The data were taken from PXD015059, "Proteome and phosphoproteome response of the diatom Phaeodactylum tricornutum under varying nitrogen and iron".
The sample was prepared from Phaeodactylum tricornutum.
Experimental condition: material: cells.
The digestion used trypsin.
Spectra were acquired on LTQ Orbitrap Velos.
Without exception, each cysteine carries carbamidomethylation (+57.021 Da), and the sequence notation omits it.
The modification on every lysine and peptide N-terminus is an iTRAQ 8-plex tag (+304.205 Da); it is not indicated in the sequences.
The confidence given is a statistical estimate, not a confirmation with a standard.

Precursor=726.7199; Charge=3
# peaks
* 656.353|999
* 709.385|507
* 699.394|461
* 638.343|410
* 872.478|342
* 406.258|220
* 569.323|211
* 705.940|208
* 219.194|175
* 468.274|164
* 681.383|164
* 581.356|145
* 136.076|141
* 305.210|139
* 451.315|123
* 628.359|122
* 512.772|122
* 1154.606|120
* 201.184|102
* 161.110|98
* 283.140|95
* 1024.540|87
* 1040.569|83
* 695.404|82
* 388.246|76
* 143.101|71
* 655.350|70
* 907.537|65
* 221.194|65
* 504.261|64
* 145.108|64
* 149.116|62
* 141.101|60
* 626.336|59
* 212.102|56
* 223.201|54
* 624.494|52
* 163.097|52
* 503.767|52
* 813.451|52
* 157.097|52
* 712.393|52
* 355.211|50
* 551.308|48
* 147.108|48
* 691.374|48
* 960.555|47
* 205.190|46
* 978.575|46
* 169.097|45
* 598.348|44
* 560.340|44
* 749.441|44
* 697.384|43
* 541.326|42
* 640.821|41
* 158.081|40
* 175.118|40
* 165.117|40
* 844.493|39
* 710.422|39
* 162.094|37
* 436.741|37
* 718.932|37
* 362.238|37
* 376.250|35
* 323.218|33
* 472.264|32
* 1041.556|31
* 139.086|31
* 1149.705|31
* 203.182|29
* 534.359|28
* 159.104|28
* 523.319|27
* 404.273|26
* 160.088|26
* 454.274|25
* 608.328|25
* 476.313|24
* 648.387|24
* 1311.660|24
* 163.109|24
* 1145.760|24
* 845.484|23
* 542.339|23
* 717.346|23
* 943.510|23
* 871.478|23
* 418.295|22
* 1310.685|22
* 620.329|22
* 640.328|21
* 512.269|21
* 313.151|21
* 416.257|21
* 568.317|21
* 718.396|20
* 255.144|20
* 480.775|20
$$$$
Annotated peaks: immonium Y 136.076; whole tag 305.210; y1 451.315; b1 468.274; y6-CH4SO^2 480.775; y6-H2O^2 503.767; y6-NH3^2 504.261; y6^2 512.772; b2 581.356; y2 598.348; y3 712.393; y4-CH4SO 749.441; y4 813.451; b4 872.478; y6 1024.540; b6 1040.569; b7 1154.606
Peptide: YIQYPANPNTNM(+15.99)K [confident]
PTMs: oxidation on M12; Precursor error: -1.0 ppm; From protein: Uncharacterized protein (PTTT1_LOCUS49632, A0A8J9TF51); Protein's organism: Phaeodactylum tricornutum; Precursor neutral mass: 2177.138 Da